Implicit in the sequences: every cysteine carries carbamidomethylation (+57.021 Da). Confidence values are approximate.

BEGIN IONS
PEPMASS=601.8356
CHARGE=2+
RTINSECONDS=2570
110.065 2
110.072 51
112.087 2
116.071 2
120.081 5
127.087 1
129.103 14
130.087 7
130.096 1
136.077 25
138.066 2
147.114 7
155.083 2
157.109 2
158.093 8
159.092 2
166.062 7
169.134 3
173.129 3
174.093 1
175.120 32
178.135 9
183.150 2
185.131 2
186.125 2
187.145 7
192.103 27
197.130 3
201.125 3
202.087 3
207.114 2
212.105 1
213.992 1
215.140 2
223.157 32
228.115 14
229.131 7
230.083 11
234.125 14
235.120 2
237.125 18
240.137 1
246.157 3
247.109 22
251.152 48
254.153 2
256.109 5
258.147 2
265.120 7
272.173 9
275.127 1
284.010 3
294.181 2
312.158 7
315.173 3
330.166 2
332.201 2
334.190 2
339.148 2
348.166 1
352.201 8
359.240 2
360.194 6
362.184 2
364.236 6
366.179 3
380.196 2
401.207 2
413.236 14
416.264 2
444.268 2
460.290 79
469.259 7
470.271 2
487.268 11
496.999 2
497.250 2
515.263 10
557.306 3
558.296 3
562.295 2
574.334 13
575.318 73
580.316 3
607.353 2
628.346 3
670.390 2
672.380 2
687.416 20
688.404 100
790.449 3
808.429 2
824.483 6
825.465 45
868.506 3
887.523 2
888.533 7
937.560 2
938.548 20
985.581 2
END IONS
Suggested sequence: YTLHIN(+0.98)TLAR (99%)
Modifications: deamidation on N6 | Formula: C54H87N15O16 | Precursor error: +9.2 ppm | Matched intensity: 72% | Protein match: Polyunsaturated fatty acid lipoxygenase ALOX15B (ALOX15B, O15296) | Measured neutral mass: 1201.657 Da | Order not shown by the fragments: Y1-T2
Assignments: 110.072 -> immonium H | 112.087 -> immonium R-NH3 | 136.077 -> immonium Y | 157.109 -> y1-H2O | 158.093 -> y1-NH3 | 175.120 -> y1 | 185.131 -> internal LA | 187.145 -> internal TL-CO | 197.130 -> internal TL-H2O | 215.140 -> internal TL | 223.157 -> internal LH-CO | 229.131 -> y2-NH3 | 237.125 -> a2 | 246.157 -> y2 | 247.109 -> b2-H2O | 251.152 -> internal LH | 265.120 -> b2 | 312.158 -> internal IN(+0.98)T-H2O | 330.166 -> internal IN(+0.98)T | 334.190 -> internal TLH-H2O | 352.201 -> internal TLH | 359.240 -> y3 | 360.194 -> b3-H2O | 364.236 -> internal LHI | 366.179 -> internal HIN(+0.98) | 401.207 -> internal N(+0.98)TLA | 413.236 -> y7²⁺ | 460.290 -> y4 | 487.268 -> a4 | 497.250 -> b4-H2O | 515.263 -> b4 | 557.306 -> y5-H2O | 558.296 -> y5-NH3 | 575.318 -> y5 | 628.346 -> b5 | 670.390 -> y6-H2O | 688.404 -> y6 | 808.429 -> y7-NH3 | 825.465 -> y7 | 938.548 -> y8

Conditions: Sampled organism(s): Homo sapiens. The protease used was trypsin. Fragmentation by HCD.